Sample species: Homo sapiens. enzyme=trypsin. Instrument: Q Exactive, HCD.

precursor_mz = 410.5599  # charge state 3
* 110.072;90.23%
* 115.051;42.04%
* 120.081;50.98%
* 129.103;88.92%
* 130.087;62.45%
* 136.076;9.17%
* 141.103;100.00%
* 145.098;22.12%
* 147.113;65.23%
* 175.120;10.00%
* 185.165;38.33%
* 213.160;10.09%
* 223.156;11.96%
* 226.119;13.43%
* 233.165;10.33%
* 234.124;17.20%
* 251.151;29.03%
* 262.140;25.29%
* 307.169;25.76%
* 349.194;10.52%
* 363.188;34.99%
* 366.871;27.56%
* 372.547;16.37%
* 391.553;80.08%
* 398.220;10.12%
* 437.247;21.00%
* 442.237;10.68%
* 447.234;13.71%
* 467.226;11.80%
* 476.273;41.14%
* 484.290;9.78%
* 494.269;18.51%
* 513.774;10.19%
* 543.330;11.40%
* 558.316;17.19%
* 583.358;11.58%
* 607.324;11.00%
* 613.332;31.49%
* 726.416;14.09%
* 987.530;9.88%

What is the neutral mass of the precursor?
In daltons, 1228.658, from (m/z − 1.00728) × 3.

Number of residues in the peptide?
It has 9 residues.

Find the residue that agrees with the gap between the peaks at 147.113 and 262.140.
A difference of 115.027 is observed; it matches aspartate (D), residue mass 115.027.

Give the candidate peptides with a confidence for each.
K(gg)NFLHLTDK (secure, 99%)

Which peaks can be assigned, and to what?
110.07 → imm H
120.08 → imm F
129.10 → y1-H2O
130.09 → y1-NH3
147.11 → y1
223.16 → int. LH-CO
251.15 → int. LH
262.14 → y2
307.17 → y5(2+)
363.19 → y3
398.22 → int. FLH
437.25 → y7(2+)
467.23 → int. HLTD
476.27 → y4
494.27 → y8(2+)
613.33 → y5
726.42 → y6
987.53 → y8

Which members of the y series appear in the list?
y1, y2, y3, y4, y5, y6, y7 and y8.

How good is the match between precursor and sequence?
The m/z calculates to 410.5594, so the error is +1.2 ppm.

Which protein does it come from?
Ubiquitin carboxyl-terminal hydrolase 47 (USP47, Q96K76), residues 122 to 130.

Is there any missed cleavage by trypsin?
Missed cleavages: none.